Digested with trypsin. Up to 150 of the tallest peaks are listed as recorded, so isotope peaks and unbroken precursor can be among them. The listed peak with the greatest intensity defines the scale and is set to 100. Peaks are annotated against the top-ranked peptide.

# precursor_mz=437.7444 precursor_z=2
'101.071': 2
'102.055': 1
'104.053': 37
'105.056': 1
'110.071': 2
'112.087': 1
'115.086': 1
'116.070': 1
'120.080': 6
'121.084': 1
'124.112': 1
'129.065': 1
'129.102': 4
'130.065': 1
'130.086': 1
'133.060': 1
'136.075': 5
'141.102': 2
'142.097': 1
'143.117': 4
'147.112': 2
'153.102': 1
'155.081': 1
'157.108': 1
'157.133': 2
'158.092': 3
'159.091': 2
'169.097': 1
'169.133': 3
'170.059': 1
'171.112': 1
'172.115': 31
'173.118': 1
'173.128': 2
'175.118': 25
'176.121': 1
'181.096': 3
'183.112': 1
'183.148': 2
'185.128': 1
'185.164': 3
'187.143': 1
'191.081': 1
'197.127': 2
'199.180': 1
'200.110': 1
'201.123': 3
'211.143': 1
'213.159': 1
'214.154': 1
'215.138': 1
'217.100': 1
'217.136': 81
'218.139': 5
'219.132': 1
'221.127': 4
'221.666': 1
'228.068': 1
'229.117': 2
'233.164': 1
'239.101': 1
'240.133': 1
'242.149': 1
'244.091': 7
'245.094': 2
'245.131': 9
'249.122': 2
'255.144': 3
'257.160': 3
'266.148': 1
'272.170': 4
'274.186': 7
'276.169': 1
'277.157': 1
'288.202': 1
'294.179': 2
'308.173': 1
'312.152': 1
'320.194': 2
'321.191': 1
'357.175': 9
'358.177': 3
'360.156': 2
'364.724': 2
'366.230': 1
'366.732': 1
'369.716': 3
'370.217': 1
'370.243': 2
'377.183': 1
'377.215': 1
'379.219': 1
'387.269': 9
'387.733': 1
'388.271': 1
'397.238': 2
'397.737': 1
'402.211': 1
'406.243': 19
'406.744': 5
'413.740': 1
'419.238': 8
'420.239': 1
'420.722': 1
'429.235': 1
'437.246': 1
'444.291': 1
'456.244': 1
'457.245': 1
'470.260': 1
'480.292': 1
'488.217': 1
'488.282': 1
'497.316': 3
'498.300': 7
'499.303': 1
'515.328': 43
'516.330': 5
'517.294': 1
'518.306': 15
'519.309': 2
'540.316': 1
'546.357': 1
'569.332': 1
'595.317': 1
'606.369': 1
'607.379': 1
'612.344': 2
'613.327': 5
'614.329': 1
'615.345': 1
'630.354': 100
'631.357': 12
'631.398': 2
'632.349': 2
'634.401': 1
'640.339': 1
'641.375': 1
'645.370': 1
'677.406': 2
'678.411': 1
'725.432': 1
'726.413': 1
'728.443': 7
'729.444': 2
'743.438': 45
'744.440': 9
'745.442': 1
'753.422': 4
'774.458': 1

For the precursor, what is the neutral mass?
873.474 Da, i.e. (m/z − 1.00728) × 2.

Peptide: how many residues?
It has 7 residues.

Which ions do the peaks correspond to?
mz,ion
175.118,y1
274.186,y2
387.269,y3
515.328,y4
630.354,y5
743.438,y6
245.131,b2
360.156,b3
488.217,b4
157.108,y1-18
158.092,y1-17
257.160,y2-17
370.243,y3-17
497.316,y4-18
498.300,y4-17
613.327,y5-17
726.413,y6-17
217.136,a2
185.164,LV-28 internal
201.123,LN(+0.98)-28 internal
213.159,LV internal
214.154,QL-28 internal
229.117,LN(+0.98) internal
242.149,QL internal
244.091,N(+0.98)Q internal
357.175,LN(+0.98)Q internal
456.244,N(+0.98)QLV internal
470.260,LN(+0.98)QL internal
101.071,immonium Q
104.053,immonium M
112.087,immonium R-17
105.056,immonium M M+1
176.121,y1 M+1
218.139,a2 M+1
245.094,N(+0.98)Q internal M+1
358.177,LN(+0.98)Q internal M+1
388.271,y3 M+1
499.303,y4-17 M+1
516.330,y4 M+1
614.329,y5-17 M+1
631.357,y5 M+1
744.440,y6 M+1
745.442,y6 M+2

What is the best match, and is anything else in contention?
MLN(+0.98)QLVR 99%

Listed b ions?
b2, b3 and b4.